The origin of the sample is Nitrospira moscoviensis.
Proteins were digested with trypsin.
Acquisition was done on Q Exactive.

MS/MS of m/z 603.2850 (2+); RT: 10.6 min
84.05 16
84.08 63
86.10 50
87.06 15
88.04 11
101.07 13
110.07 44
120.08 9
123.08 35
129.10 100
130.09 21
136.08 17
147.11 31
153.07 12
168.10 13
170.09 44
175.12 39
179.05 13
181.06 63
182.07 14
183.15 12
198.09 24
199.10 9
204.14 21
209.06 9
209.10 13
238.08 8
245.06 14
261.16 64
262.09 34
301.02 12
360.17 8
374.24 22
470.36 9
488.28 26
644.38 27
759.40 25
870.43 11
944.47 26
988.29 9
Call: NM(+15.99)GQDGVNLGGK
How sure: 99%
Modifications: oxidation on M2
Elemental formula: C47H80N16O19S
Error: +4.0 ppm
Intensity explained: 61%
Backbone bonds with an ion: 8 of 11
Source protein: Glutamine synthetase (glnA, A0A0K2G9R8)
Location: 160-171
Species: Nitrospira moscoviensis
Specificity: one end was not made by the enzyme
Marked peaks:
129.10 y1-H2O
261.16 y3
84.08 imm(K-NH3)
86.10 imm(L/I)
262.09 b2
147.11 y1
644.38 y7
488.28 y5
944.47 y10
759.40 y8
198.09 b2-CH4SO
374.24 y4
204.14 y2
130.09 y1-NH3
84.05 imm(Q-NH3)
87.06 a1
245.06 b2-NH3
101.07 imm(Q)
88.04 imm(D)
870.43 y9-NH3